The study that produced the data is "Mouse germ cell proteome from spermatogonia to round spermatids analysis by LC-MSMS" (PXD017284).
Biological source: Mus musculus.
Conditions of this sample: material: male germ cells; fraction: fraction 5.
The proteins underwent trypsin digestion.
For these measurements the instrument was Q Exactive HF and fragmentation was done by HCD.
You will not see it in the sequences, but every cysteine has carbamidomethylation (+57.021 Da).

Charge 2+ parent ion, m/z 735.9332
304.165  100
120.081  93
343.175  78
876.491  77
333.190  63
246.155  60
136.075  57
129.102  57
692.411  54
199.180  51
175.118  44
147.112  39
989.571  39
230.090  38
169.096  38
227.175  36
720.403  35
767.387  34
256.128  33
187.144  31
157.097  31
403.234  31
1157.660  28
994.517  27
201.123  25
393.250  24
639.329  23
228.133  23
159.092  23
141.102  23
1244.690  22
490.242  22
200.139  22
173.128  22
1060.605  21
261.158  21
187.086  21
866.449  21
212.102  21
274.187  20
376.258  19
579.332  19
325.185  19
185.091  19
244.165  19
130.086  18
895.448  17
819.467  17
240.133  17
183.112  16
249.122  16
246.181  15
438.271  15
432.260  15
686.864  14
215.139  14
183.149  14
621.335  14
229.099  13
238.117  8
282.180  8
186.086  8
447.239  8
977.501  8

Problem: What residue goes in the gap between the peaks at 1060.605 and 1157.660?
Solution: Measured gap 97.055 versus residue mass 97.053: a match to proline (P).

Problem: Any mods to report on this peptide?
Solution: Yes (deamidation on N12).

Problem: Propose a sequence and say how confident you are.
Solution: LLSPALGVVFLN[Deamidated]AR (0.98)

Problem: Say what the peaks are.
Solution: 120.081 -> imm(F), 175.118 -> y1, 199.180 -> a2, 227.175 -> b2, 238.117 -> internal SPA-18, 246.155 -> y2, 256.128 -> internal SPA, 282.180 -> internal PAL, 393.250 -> b4-18, 403.234 -> internal GVVF, 438.271 -> internal PALGV, 579.332 -> y11^2, 621.335 -> y5, 720.403 -> y6, 819.467 -> y7, 876.491 -> y8, 989.571 -> y9, 1060.605 -> y10, 1157.660 -> y11, 1244.690 -> y12

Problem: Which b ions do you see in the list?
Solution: b2.

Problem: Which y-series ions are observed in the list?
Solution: y1, y2, y5, y6, y7, y8, y9, y10, y11 and y12.